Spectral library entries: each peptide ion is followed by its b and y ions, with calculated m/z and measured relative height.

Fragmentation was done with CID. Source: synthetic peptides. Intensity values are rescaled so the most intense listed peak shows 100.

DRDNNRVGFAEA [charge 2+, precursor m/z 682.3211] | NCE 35
624.808 (100) y11^2
637.797 (25) b11^2
977.480 (11) y9
387.162 (7) b3
573.276 (4) b10^2
1092.507 (4) y10
272.135 (3) b2
615.248 (3) b5
386.178 (2) b6^2
1074.508 (2) b9
290.135 (1) y3
435.712 (1) b7^2
464.223 (1) b8^2
537.757 (1) b9^2
593.293 (1) y6
863.437 (1) y8

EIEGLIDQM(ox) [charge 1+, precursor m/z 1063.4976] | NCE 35
898.452 (100) b8
821.371 (73) y7
655.366 (70) b6
692.328 (65) y6
522.223 (57) y4
409.139 (48) y3
542.282 (47) b5
770.393 (43) b7
635.307 (14) y5
429.198 (7) b4
934.455 (2) y8
372.177 (1) b3

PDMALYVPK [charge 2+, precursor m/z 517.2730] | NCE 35
821.459 (100) y7
244.166 (66) y2
690.419 (63) y6
213.087 (56) b2
790.380 (51) b7
619.381 (49) y5
691.312 (46) b6
506.297 (43) y4
936.486 (40) y8
343.234 (27) y3
415.165 (26) b4
344.127 (24) b3
528.249 (12) b5
887.433 (8) b8
468.747 (6) y8^2
411.233 (3) y7^2
147.113 (2) y1
310.194 (2) y5^2

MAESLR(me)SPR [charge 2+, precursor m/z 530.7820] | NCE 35
365.222 (100) y6^2
359.204 (31) y3
175.119 (18) y1
789.392 (15) b7
272.172 (14) y2
702.360 (12) b6
203.085 (11) b2
332.127 (11) b3
429.743 (9) y7^2
465.262 (6) y8^2
886.445 (6) b8
321.706 (5) y5^2
419.159 (5) b4
443.726 (3) b8^2
729.437 (3) y6
858.479 (2) y7
265.164 (1) y4^2
642.405 (1) y5

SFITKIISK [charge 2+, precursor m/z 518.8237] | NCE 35
689.456 (100) y6
402.255 (97) b7^2
802.540 (83) y7
235.108 (48) b2
803.503 (46) b7
690.419 (41) b6
588.408 (28) y5
460.313 (22) y4
475.308 (16) y8^2
234.145 (15) y2
347.229 (15) y3
348.192 (12) b3
449.239 (11) b4
445.771 (9) b8^2
890.535 (7) b8
230.660 (4) y4^2
345.713 (3) b6^2
577.334 (3) b5

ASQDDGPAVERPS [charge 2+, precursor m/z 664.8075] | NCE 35
488.246 (100) y4
812.426 (54) y8
841.369 (46) b9
587.315 (39) y5
1126.512 (39) b11
359.204 (38) y3
585.773 (36) y11^2
755.405 (33) y7
970.411 (27) b10
517.189 (23) b5
1042.480 (21) y10
927.453 (20) y9
742.300 (15) b8
563.760 (12) b11^2
203.103 (8) y2
574.210 (8) b6
629.289 (8) y12^2
402.162 (7) b4
612.286 (6) b12^2
658.352 (2) y6
287.135 (1) b3
1170.539 (1) y11

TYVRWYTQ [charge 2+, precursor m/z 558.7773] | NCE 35
852.436 (100) y6
869.430 (85) b6
970.478 (81) b7
248.124 (46) y2
265.118 (42) b2
753.368 (38) y5
520.288 (25) b4
706.367 (21) b5
485.743 (15) b7^2
411.187 (14) y3
597.267 (12) y4
364.187 (11) b3
508.253 (7) y7^2
426.722 (3) y6^2
435.219 (3) b6^2

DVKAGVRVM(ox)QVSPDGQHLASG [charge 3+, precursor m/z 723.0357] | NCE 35
669.331 (100) y7
912.955 (59) y18^2
877.436 (28) y17^2
881.411 (25) y9
692.374 (24) b13^2
749.888 (23) b14^2
842.428 (22) b16^2
910.957 (16) b17^2
968.443 (13) y10
643.848 (12) b12^2
598.289 (11) y12^2
977.002 (11) y19^2
600.332 (10) b11^2
799.391 (8) y15^2
414.235 (7) b4
484.251 (6) y5
550.798 (4) b10^2
848.925 (4) y16^2
967.499 (4) b18^2
441.209 (3) y9^2
534.259 (3) y11^2
612.310 (3) y6
234.108 (2) y3
343.198 (2) b3
347.193 (2) y4
413.251 (2) b8^2
486.768 (2) b9^2
778.398 (2) b15^2
784.358 (2) y8
825.494 (2) b8
1003.018 (2) b19^2
1067.512 (2) y11
471.256 (1) b5
570.325 (1) b6
972.530 (1) b9
1195.570 (1) y12
1286.688 (1) b12

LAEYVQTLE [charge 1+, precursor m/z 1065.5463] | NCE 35
918.493 (100) b8
805.409 (31) b7
704.361 (17) b6
490.251 (9) y4
576.303 (8) b5
477.234 (3) b4
589.319 (3) y5
881.425 (3) y7
752.383 (2) y6

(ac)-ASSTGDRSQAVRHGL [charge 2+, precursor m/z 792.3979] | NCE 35
512.294 (100) y9^2
735.874 (86) y14^2
629.810 (31) b12^2
726.851 (25) b14^2
867.480 (17) y8
1102.512 (12) b11
326.182 (11) y3
717.316 (11) b7
698.340 (10) b13^2
482.283 (8) y4
652.389 (7) y6
1003.444 (6) b10
581.352 (5) y5
692.358 (5) y13^2
1258.613 (5) b12
648.842 (4) y12^2
780.448 (4) y7
932.407 (4) b9
598.318 (3) y11^2
446.188 (2) b5
569.807 (2) y10^2
804.348 (2) b8
561.215 (1) b6

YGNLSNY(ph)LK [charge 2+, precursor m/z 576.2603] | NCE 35
704.302 (100) y5
335.135 (30) b3
817.386 (27) y6
617.269 (19) y4
448.219 (18) b4
931.428 (13) y7
988.450 (13) y8
466.218 (10) y7^2
221.092 (7) b2
503.227 (7) y3
892.324 (5) b7
1005.408 (5) b8
260.197 (4) y2
535.251 (3) b5
494.729 (2) y8^2
649.294 (1) b6

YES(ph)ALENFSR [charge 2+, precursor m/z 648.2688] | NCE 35
523.262 (100) y4
765.389 (75) y6
1003.424 (69) y8
293.113 (60) b2
460.112 (45) b3
409.219 (38) y3
262.151 (30) y2
836.426 (26) y7
418.717 (24) y7^2
502.216 (23) y8^2
773.275 (16) b6
531.149 (15) b4
652.305 (13) y5
887.318 (13) b7
383.198 (11) y6^2
1034.387 (11) b8
566.737 (9) y9^2
1121.419 (8) b9
326.656 (5) y5^2
1132.467 (4) y9